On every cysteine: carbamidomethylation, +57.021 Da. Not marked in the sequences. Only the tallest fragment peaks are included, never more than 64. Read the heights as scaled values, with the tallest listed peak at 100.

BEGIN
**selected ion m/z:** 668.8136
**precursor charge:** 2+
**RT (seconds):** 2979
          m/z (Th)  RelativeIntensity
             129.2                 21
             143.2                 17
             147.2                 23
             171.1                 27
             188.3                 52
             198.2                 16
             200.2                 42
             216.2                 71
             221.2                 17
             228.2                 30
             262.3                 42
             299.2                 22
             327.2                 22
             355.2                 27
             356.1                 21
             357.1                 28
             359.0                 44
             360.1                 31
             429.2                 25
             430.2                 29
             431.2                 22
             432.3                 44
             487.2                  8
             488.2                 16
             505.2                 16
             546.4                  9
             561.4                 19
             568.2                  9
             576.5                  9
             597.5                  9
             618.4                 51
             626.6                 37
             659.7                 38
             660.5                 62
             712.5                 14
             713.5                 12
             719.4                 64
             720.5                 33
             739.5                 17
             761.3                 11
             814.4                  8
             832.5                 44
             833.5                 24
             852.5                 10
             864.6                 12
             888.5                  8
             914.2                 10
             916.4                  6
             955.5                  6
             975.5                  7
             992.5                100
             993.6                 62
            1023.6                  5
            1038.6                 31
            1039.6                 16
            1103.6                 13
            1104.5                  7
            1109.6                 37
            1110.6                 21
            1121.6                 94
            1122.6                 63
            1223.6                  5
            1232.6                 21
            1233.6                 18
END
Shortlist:
1. NTECLTWGIDK [99%]
PTMs: only the fixed ones; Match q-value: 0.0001
Peak annotations: y1-18 = 129.2, y1 = 147.2, a2 = 188.3, b2-18 = 198.2, b2 = 216.2, y2 = 262.3, b3-18 = 327.2, y4 = 432.3, b4-18 = 487.2, b4-17 = 488.2, b4 = 505.2, y9^2 = 561.4, y5 = 618.4, parent-18^2 = 659.7, y6 = 719.4, y6 isotope = 720.5, y7 = 832.5, y7 isotope = 833.5, b7-17 = 888.5, y8-17 = 975.5, y8 = 992.5, y8 isotope = 993.6, y9-18 = 1103.6, y9 = 1121.6, y9 isotope = 1122.6

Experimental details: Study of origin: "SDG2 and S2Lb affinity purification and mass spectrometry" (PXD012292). Taxonomy: Arabidopsis thaliana. Conditions of this sample: material: seedlings; time: 10 days old. Digestion: trypsin. The mass spectrometer was Orbitrap Fusion. MS2 resolution: low (0.5 m/z tolerance).